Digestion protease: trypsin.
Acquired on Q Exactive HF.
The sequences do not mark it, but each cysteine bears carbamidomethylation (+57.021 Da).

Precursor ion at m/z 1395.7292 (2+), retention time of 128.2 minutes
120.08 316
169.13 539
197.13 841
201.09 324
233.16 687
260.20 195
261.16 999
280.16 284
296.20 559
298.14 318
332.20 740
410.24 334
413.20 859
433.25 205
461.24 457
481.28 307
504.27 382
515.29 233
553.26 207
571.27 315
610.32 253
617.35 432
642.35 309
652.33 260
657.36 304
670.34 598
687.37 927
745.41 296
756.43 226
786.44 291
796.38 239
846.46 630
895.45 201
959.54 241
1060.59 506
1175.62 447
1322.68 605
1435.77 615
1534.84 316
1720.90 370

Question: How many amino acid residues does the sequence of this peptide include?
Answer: Peptide length = 25 residues.

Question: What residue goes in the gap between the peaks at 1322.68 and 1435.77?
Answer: Between the peaks lies a gap of 113.09, matching leucine or isoleucine (L/I), for which the residue mass is 113.08.

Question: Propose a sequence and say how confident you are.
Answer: FLAEPVVNAEGEVLFDTLTQLDELK (confidence 99%)

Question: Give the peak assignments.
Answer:
| m/z | ion |
|---|---|
| 261.16 | b2 |
| 197.13 | int(PV) |
| 332.20 | b3 |
| 233.16 | a2 |
| 846.46 | y7 |
| 1435.77 | y12 |
| 1322.68 | y11 |
| 296.20 | int(PVV) |
| 169.13 | int(PV-CO) |
| 1060.59 | y9 |
| 461.24 | b4 |
| 1175.62 | y10 |
| 617.35 | y5 |
| 504.27 | y4 |
| 1720.90 | y15 |
| 410.24 | int(PVVN) |
| 201.09 | int(AE) |
| 298.14 | int(AEP) |
| 1534.84 | y13 |
| 120.08 | imm F |
| 481.28 | int(PVVNA) |
| 657.36 | b6 |
| 745.41 | y6 |
| 610.32 | int(PVVNAE) |
| 959.54 | y8 |
| 756.43 | b7 |
| 433.25 | a4 |
| 260.20 | y2 |